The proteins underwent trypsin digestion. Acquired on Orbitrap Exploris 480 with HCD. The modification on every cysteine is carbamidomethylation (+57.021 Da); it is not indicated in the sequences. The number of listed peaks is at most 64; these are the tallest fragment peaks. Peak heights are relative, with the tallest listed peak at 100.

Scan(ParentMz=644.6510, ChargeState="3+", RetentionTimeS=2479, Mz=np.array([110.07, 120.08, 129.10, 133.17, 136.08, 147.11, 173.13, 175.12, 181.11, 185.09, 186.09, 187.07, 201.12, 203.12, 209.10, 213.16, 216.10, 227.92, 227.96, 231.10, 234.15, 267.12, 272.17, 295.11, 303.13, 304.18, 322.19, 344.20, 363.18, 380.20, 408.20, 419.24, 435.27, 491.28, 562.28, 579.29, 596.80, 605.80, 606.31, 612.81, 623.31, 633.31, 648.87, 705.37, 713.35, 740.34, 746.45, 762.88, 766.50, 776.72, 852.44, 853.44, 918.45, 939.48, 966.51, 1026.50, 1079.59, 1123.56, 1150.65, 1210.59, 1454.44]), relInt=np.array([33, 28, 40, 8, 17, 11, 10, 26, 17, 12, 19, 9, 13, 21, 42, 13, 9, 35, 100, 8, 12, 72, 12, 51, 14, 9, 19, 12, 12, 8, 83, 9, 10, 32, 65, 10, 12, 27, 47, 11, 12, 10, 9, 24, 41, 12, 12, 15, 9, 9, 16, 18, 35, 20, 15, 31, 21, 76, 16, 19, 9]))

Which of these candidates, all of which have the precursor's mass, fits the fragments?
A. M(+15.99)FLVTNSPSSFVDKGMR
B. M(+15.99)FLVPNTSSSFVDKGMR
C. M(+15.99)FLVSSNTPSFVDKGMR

A fits best.

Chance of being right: 99%
Peak assignments: b(3) at 408.20, y(10) at 1123.56, a(2) at 267.12, y(10)(2+) at 562.28, b(2) at 295.11, y(5) at 606.31, y(13)(2+) at 713.35, y(4) at 491.28, y(9) at 1026.50, imm. F at 120.08, y(11)(2+) at 605.80, y(1) at 175.12, y(6) at 705.37, y(8) at 939.48, y(11) at 1210.59, y(7) at 852.44, y(14)(2+) at 762.88, int(TNS) at 303.13, int(LV) at 213.16, int(VT) at 201.12, b(3)-64 at 344.20, int(SP) at 185.09, y(11)-18(2+) at 596.80, y(3) at 363.18, int(VT-28) at 173.13, int(TN) at 216.10, a(3) at 380.20